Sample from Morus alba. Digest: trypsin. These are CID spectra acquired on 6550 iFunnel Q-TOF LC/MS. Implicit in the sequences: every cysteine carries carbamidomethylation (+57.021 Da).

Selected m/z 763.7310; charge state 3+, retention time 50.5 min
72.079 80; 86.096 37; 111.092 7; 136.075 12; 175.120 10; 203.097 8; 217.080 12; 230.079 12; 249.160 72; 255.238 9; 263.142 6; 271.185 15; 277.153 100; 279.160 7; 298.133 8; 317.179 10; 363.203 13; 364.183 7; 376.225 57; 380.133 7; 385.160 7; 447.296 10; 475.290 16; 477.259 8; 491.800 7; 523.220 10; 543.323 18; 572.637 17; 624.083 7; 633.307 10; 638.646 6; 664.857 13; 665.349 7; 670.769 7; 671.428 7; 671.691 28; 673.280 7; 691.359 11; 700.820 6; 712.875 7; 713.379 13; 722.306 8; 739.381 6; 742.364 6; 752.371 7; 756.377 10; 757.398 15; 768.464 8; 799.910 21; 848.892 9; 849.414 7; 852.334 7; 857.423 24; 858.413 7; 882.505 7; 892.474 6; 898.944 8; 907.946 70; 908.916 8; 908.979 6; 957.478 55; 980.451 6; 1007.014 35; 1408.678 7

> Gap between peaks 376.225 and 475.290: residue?
The observed gap, 99.065, agrees with the residue mass of valine (V), 99.068.

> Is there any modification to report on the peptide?
No modifications to list.

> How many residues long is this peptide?
Peptide length = 21 residues.

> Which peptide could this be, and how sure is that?
IYVVTDSSDNDVVNPKPGTLR (confident, 99%)

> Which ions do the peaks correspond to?
  72.079 V immonium
  86.096 L/I immonium
  136.075 Y immonium
  175.120 y1
  217.080 internal TD
  230.079 internal DN
  249.160 a2
  277.153 b2
  376.225 b3
  447.296 a4
  475.290 b4
  543.323 y5
  671.428 y6
  691.359 b6
  712.875 y13^2+
  768.464 y7
  799.910 y15^2+
  857.423 y16^2+
  882.505 y8
  898.944 y17-H2O^2+
  907.946 y17^2+
  957.478 y18^2+
  980.451 b9
  1007.014 y19^2+

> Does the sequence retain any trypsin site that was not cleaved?
Count: 0.